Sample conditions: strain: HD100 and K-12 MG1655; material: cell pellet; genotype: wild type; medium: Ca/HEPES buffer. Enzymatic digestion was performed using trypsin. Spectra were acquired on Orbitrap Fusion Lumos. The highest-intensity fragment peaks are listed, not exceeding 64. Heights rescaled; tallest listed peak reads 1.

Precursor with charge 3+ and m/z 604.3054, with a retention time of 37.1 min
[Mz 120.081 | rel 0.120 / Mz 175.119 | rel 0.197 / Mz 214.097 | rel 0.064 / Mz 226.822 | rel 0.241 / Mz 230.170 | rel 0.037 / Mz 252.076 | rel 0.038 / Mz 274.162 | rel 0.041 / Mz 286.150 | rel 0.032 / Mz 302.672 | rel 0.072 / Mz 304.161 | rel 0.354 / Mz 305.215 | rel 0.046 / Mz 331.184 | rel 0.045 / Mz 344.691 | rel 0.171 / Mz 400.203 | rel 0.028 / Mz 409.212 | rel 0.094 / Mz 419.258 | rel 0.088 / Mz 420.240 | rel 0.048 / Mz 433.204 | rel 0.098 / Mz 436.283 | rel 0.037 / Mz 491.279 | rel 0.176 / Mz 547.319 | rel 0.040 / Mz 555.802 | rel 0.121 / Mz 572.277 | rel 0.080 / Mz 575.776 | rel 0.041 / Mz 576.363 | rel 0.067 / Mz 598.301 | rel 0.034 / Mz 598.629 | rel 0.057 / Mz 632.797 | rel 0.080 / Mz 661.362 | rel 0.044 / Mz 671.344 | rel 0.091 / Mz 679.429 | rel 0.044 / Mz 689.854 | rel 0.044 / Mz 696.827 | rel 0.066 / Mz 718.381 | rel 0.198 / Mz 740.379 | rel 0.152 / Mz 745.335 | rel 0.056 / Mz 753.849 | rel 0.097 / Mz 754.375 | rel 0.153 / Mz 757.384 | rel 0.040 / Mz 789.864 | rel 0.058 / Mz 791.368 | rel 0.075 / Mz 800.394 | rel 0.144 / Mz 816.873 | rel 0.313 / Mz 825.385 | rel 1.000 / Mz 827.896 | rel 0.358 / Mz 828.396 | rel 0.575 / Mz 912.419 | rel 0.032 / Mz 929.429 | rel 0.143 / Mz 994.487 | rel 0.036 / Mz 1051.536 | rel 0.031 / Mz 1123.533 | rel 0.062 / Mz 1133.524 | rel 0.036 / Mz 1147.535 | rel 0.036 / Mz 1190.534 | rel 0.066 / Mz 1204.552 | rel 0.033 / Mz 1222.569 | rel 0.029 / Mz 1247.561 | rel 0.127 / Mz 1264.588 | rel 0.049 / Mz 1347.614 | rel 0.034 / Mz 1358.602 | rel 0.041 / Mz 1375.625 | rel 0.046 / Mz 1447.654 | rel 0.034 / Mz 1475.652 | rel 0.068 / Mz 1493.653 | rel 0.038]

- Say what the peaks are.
  304.161 y2, 718.381 b5, 175.119 y1, 344.691 y5²⁺, 754.375 b11²⁺, 800.394 y6-NH3, 929.429 y7-NH3, 1247.561 y11-NH3, 120.081 imm(F), 433.204 y3, 409.212 y6²⁺, 671.344 y5-NH3, 419.258 b1, 632.797 y11²⁺, 572.277 y4-NH3, 696.827 y12²⁺, 1190.534 y10-NH3, 1123.533 b8, 598.629 p-NH3³⁺, 1264.588 y11, 305.215 intact tag, 1375.625 y12-NH3, 661.362 b4, 689.854 b10²⁺, 575.776 y9²⁺, 547.319 b2, 1133.524 y9-NH3, 994.487 b7, 598.301 p-H2O³⁺, 286.150 y2-H2O, 400.203 y6-H2O²⁺

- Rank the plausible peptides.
  [TMTpro]-NQGGGFEEVREER
P(correct): 99%

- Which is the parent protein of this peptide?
  FxsA protein (Bd3523, Q6MHL8), residues 156 to 168.